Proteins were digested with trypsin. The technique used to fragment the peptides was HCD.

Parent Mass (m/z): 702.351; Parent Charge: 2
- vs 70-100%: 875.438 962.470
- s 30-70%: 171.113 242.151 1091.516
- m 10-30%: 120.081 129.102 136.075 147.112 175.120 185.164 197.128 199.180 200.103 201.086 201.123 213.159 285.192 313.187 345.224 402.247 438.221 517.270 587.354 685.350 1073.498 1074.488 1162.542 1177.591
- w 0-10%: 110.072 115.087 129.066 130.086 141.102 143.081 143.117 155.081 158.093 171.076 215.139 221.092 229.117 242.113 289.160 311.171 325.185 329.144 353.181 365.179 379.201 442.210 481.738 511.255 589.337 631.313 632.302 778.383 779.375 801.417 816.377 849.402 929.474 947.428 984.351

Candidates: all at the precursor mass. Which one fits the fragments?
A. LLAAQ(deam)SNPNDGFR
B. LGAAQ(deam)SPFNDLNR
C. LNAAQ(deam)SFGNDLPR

Candidate B: LGAAQ(deam)SPFNDLNR.

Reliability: secure, 99%
Ions assigned: 875.438: y7+, 962.470: y8+, 242.151: b3+, 1091.516: y9+, 171.113: b2+, 175.120: y1+, 1162.542: y10+, 402.247: y3+, 200.103: int. GAA, 120.081: immonium F, 517.270: y4+, 285.192: a4+, 201.086: int. AQ(deam), 313.187: b4+, 201.123: int. DL-CO, 1073.498: y9-H2O+, 1074.488: y9-NH3+, 438.221: y7++, 481.738: y8++, 631.313: y5+, 115.087: int. AA-CO, 289.160: y2+, 143.117: a2+, 229.117: int. DL, 511.255: b6-H2O+, 778.383: y6+, 143.081: int. AA, 129.066: int. GA, 329.144: int. GAAQ(deam), 158.093: y1-NH3+